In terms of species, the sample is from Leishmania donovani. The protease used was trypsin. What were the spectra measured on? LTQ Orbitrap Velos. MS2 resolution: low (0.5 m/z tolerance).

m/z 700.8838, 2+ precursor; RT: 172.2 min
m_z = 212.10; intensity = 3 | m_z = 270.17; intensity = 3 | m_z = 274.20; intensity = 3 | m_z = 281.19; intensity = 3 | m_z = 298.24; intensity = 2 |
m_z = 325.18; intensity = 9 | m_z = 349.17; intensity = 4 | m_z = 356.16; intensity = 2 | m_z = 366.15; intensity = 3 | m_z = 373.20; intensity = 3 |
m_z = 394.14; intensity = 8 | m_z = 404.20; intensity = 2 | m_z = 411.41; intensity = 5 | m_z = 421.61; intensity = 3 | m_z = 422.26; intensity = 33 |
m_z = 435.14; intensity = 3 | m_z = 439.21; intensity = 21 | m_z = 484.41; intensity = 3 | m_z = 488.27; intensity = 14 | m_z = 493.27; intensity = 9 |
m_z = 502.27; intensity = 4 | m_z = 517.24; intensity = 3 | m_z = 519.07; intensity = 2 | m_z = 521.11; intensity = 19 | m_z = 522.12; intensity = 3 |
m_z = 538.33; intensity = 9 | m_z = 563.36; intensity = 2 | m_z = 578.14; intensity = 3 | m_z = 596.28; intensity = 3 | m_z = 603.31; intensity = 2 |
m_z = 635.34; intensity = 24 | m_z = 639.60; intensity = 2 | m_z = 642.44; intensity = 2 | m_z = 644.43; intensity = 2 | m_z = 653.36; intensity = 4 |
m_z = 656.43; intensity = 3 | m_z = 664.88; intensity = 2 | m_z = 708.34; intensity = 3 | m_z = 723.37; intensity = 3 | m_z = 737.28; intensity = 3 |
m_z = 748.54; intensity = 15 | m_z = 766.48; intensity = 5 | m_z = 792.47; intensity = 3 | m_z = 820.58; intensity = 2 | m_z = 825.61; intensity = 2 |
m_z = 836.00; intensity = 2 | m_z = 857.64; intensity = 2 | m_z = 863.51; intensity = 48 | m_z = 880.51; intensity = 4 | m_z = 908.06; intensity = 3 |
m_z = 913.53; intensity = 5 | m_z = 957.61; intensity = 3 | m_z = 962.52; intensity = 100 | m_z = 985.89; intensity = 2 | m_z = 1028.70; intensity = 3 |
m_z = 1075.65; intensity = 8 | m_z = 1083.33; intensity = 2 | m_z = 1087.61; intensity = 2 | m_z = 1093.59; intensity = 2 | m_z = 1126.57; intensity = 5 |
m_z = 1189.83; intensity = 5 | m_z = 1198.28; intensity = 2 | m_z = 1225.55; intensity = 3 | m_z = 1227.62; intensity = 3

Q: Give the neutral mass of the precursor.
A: Result 1399.753 Da; calc: (m/z − 1.00728) × 2.

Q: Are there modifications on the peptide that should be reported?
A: No.

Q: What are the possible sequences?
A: GGPNIVDLFDVVR (0.99)

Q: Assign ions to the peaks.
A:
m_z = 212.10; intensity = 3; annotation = b3 | m_z = 270.17; intensity = 3; annotation = none | m_z = 274.20; intensity = 3; annotation = y2 | m_z = 281.19; intensity = 3; annotation = none | m_z = 298.24; intensity = 2; annotation = a4 |
m_z = 325.18; intensity = 9; annotation = none | m_z = 349.17; intensity = 4; annotation = none | m_z = 356.16; intensity = 2; annotation = none | m_z = 366.15; intensity = 3; annotation = none | m_z = 373.20; intensity = 3; annotation = y3 |
m_z = 394.14; intensity = 8; annotation = none | m_z = 404.20; intensity = 2; annotation = none | m_z = 411.41; intensity = 5; annotation = none | m_z = 421.61; intensity = 3; annotation = none | m_z = 422.26; intensity = 33; annotation = b5-NH3 |
m_z = 435.14; intensity = 3; annotation = none | m_z = 439.21; intensity = 21; annotation = b5 | m_z = 484.41; intensity = 3; annotation = none | m_z = 488.27; intensity = 14; annotation = y4 | m_z = 493.27; intensity = 9; annotation = none |
m_z = 502.27; intensity = 4; annotation = none | m_z = 517.24; intensity = 3; annotation = none | m_z = 519.07; intensity = 2; annotation = none | m_z = 521.11; intensity = 19; annotation = none | m_z = 522.12; intensity = 3; annotation = none |
m_z = 538.33; intensity = 9; annotation = b6 | m_z = 563.36; intensity = 2; annotation = none | m_z = 578.14; intensity = 3; annotation = none | m_z = 596.28; intensity = 3; annotation = none | m_z = 603.31; intensity = 2; annotation = none |
m_z = 635.34; intensity = 24; annotation = y5 | m_z = 639.60; intensity = 2; annotation = none | m_z = 642.44; intensity = 2; annotation = none | m_z = 644.43; intensity = 2; annotation = none | m_z = 653.36; intensity = 4; annotation = b7 |
m_z = 656.43; intensity = 3; annotation = none | m_z = 664.88; intensity = 2; annotation = none | m_z = 708.34; intensity = 3; annotation = none | m_z = 723.37; intensity = 3; annotation = none | m_z = 737.28; intensity = 3; annotation = none |
m_z = 748.54; intensity = 15; annotation = y6 | m_z = 766.48; intensity = 5; annotation = b8 | m_z = 792.47; intensity = 3; annotation = none | m_z = 820.58; intensity = 2; annotation = none | m_z = 825.61; intensity = 2; annotation = none |
m_z = 836.00; intensity = 2; annotation = none | m_z = 857.64; intensity = 2; annotation = none | m_z = 863.51; intensity = 48; annotation = y7 | m_z = 880.51; intensity = 4; annotation = none | m_z = 908.06; intensity = 3; annotation = none |
m_z = 913.53; intensity = 5; annotation = b9 | m_z = 957.61; intensity = 3; annotation = none | m_z = 962.52; intensity = 100; annotation = y8 | m_z = 985.89; intensity = 2; annotation = none | m_z = 1028.70; intensity = 3; annotation = none |
m_z = 1075.65; intensity = 8; annotation = y9 | m_z = 1083.33; intensity = 2; annotation = none | m_z = 1087.61; intensity = 2; annotation = none | m_z = 1093.59; intensity = 2; annotation = none | m_z = 1126.57; intensity = 5; annotation = none |
m_z = 1189.83; intensity = 5; annotation = y10 | m_z = 1198.28; intensity = 2; annotation = none | m_z = 1225.55; intensity = 3; annotation = none | m_z = 1227.62; intensity = 3; annotation = none

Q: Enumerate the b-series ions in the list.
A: b3, b5, b6, b7, b8 and b9.